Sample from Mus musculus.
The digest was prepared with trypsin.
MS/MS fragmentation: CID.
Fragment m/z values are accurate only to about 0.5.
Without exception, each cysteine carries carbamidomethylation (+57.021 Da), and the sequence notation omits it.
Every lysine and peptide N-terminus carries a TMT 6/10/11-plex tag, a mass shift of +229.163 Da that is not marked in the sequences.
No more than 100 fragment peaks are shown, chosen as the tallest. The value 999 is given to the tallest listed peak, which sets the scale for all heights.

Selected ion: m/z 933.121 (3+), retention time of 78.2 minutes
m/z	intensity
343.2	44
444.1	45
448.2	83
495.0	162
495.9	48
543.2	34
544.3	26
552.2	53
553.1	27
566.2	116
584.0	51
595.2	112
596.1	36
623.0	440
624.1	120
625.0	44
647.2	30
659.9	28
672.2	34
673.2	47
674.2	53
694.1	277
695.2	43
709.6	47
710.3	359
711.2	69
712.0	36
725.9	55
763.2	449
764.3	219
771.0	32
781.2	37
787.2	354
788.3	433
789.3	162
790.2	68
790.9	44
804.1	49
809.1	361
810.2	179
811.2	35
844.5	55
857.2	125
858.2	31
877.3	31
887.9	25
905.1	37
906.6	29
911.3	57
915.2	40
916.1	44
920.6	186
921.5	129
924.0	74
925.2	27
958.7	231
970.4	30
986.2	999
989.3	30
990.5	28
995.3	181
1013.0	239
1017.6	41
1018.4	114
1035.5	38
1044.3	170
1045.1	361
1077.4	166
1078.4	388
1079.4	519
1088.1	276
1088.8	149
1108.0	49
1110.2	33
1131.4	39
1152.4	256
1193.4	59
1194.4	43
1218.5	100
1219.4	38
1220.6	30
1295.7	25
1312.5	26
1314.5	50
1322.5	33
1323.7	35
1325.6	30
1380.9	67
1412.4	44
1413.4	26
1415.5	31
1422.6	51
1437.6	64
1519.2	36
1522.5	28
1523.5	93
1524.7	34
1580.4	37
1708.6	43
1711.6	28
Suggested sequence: AFFPAPPSSSPVSGESTIVSGACCR (0.99)
PTMs: only the fixed ones
Elemental formula: C118[13C]4H190N31[15N]O39S2
Calculated monoisotopic mass: 2796.3414 Da
Intensity explained: 45%
Bond coverage: 12 of 24
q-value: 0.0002
Source protein: Phospholipid phosphatase-related protein type 2 (Plppr2, Q8VCY8)
Position in protein: 94-118
Species: Mus musculus
Fragment assignments: 495.0 y3+ | 623.0 y5+ | 710.3 y6+ | 809.1 y7+ | 877.3 y17++ | 920.6 y18++ | 1018.4 y20++ | 448.2 b2+ | 595.2 b3+ | 763.2 b5+ | 1131.4 b9+ | 1218.5 b10+ | 887.9 b16++ | 995.3 b18++ | 1088.1 b20++ | 1152.4 b22++ | 674.2 b4-H2O+ | 986.2 b18-H2O++ | 566.2 y4+ or b9++ | 495.9 y3+ isotope | 596.1 b3+ isotope | 624.1 y5+ isotope | 711.2 y6+ isotope | 764.3 b5+ isotope | 810.2 y7+ isotope | 1219.4 b10+ isotope